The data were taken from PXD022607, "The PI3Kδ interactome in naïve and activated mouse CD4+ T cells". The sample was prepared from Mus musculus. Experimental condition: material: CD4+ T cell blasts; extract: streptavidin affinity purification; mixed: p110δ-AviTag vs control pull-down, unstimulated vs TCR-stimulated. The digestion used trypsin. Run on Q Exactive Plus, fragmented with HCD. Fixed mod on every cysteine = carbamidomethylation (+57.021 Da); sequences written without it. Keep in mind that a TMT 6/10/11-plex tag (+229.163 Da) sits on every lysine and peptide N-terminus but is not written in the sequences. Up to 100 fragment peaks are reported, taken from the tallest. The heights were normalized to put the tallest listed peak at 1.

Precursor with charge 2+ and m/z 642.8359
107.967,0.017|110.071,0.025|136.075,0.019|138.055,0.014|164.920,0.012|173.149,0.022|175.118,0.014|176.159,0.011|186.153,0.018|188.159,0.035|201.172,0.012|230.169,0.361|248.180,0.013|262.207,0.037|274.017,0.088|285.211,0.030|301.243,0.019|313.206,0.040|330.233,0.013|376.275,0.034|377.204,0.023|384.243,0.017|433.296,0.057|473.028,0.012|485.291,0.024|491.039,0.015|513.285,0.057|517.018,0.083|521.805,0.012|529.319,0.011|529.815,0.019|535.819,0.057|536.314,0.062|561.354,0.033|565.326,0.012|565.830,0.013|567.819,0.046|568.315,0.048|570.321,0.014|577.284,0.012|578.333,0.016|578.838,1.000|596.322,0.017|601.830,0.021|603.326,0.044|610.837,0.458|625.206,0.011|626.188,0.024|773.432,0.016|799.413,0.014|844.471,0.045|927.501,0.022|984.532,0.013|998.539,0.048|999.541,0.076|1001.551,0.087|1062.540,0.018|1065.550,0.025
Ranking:
#1 M[Oxidation]AEM[Oxidation]QGK (prob. 0.90)
Modified residues: oxidation on M1 and oxidation on M4
Elemental formula: C47[13C]8H95N11[15N]2O17S2
Calculated mass: 1283.6619 Da
Share of listed intensity explained: 33%
Bond coverage: 5 of 6
Peak annotations: y1+ 376.275, y2+ 433.296, y3+ 561.354, b1+ 377.204, b3+ 577.284, y5-CH4SO+ 773.432, y6-CH4SO+ 844.471, b2-CH4SO+ 384.243, b3-CH4SO+ 513.285, precursor-CH4SO++ 610.837, cleaved tag 230.169